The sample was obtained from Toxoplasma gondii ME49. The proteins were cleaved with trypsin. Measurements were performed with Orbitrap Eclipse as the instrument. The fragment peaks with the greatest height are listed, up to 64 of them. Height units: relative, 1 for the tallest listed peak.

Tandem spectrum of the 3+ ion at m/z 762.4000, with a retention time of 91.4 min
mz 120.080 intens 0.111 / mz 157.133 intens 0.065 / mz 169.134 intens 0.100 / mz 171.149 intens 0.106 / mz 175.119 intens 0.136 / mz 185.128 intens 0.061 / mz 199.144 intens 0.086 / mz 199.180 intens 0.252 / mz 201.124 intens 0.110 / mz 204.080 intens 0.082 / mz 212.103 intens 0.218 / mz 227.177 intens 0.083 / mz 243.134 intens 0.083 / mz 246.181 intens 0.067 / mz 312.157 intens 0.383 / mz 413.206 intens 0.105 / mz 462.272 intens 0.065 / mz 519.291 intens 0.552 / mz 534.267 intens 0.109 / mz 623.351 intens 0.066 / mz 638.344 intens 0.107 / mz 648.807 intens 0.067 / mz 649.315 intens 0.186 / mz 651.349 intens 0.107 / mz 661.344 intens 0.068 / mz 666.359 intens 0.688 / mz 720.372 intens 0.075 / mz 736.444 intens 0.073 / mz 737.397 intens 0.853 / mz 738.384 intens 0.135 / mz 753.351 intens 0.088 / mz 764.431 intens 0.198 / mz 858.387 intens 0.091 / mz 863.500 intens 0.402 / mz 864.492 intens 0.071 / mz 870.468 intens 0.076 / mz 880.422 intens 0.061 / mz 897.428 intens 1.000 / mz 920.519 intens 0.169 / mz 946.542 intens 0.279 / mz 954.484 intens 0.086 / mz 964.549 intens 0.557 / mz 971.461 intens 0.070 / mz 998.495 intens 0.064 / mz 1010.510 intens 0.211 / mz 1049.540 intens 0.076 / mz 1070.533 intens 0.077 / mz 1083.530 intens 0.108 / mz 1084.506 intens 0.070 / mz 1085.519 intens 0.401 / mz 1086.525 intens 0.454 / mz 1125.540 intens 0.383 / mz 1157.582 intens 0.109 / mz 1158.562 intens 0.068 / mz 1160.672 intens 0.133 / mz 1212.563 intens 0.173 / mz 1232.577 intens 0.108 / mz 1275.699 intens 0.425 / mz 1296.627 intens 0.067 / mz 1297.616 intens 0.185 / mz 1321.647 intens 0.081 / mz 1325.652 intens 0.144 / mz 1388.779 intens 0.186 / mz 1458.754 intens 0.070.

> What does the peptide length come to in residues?
Peptide length = 21 residues.

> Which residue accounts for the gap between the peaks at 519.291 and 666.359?
A residue mass of 147.068, that of phenylalanine (F), matches the observed gap of 147.068.

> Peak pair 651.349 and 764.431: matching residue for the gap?
The match is leucine or isoleucine (L/I): gap 113.082, residue mass 113.084.

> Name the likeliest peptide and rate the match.
LLETGHLVTPVDIC[+57.0215]AFGSSIR (prob. 90%)

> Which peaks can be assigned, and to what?
897.428  y8
737.397  y7
666.359  y6
964.549  b9
519.291  y5
1275.699  b12
863.500  b8
1125.540  y10
312.157  internal PVD
946.542  b9-H2O
199.180  a2
1010.510  y9
764.431  b7
1388.779  b13
175.119  y1
1160.672  b11
120.080  imm F
201.124  internal VT
651.349  b6
413.206  internal TPVD
227.177  b2
243.134  internal LE
720.372  y7-NH3
623.351  a6
462.272  y4

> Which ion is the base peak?
The ion at m/z 897.428 is y8, corresponding to the last 8 residues (CAFGSSIR), charge 1+.

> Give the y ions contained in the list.
y1, y4, y5, y6, y7, y8, y9 and y10.

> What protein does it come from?
Transcription factor/nuclear export subunit 2 (TGME49_270930, S8F4P7), residues 452 to 472.

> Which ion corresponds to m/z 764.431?
The peak at m/z 764.431 is assigned to b7, which represents the first 7 residues (LLETGHL), charge 1+.